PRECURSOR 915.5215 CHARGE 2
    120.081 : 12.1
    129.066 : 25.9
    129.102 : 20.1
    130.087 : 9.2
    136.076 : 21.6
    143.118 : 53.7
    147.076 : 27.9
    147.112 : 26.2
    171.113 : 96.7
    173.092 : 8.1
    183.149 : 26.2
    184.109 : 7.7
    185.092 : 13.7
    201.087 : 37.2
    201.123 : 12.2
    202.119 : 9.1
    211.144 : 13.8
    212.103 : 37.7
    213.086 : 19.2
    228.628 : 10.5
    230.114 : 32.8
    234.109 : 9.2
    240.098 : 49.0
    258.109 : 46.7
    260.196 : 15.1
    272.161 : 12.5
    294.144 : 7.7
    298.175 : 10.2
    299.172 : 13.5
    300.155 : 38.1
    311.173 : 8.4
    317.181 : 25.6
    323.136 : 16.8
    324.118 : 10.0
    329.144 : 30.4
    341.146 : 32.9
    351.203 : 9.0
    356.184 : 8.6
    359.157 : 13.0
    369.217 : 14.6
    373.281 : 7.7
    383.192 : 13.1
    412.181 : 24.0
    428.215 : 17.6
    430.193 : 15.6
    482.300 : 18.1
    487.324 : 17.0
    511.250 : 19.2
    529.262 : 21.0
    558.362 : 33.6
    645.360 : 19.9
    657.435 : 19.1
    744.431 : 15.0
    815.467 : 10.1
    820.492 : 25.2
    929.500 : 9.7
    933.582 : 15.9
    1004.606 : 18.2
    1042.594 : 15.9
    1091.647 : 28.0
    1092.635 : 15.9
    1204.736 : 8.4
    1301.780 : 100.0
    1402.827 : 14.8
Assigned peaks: [(147.112, "y(1)"), (260.196, "y(2)"), (373.281, "y(3)"), (487.324, "y(4)"), (558.362, "y(5)"), (657.435, "y(6)"), (820.492, "y(7)"), (933.582, "y(8)"), (1004.606, "y(9)"), (1091.647, "y(10)"), (1204.736, "y(11)"), (1301.780, "y(12)"), (1402.827, "y(13)"), (171.113, "b(2)"), (300.155, "b(3)"), (428.215, "b(4)"), (529.262, "b(5)"), (129.102, "y(1)-H2O"), (130.087, "y(1)-NH3"), (511.250, "b(5)-H2O"), (143.118, "a(2)"), (272.161, "a(3)"), (173.092, "int(AE-CO)"), (183.149, "int(PL-CO)"), (201.087, "int(AE)"), (201.123, "int(LS)"), (202.119, "int(QT-CO)"), (211.144, "int(PL)"), (212.103, "int(QT-H2O)"), (230.114, "int(QT)"), (240.098, "int(EQ-H2O)"), (258.109, "int(EQ)"), (298.175, "int(PLS)"), (299.172, "int(ANL)"), (329.144, "int(AEQ)"), (341.146, "int(EQT-H2O)"), (359.157, "int(EQT)"), (430.193, "int(AEQT)"), (482.300, "int(PLSAL)"), (645.360, "int(PLSALY)"), (136.076, "imm. Y")]
What it could be:
1. VAEQTPLSALYVANLIK [0.99]
Precursor mass error: -0.8 ppm | Measured neutral mass: 1829.028 Da

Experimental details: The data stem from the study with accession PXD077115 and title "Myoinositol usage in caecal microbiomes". Source organism: Gallus gallus. Experimental condition: material: enrichment culture cell pellet from caecal digesta; treatment: 13C-labelled myo-inositol, 1 mM; dose: 1 mM; time: 8 hour incubation; medium: anaerobic minimal medium, 39 °C. The peptides result from digestion with trypsin. For these measurements the instrument was Q Exactive HF and fragmentation was done by HCD.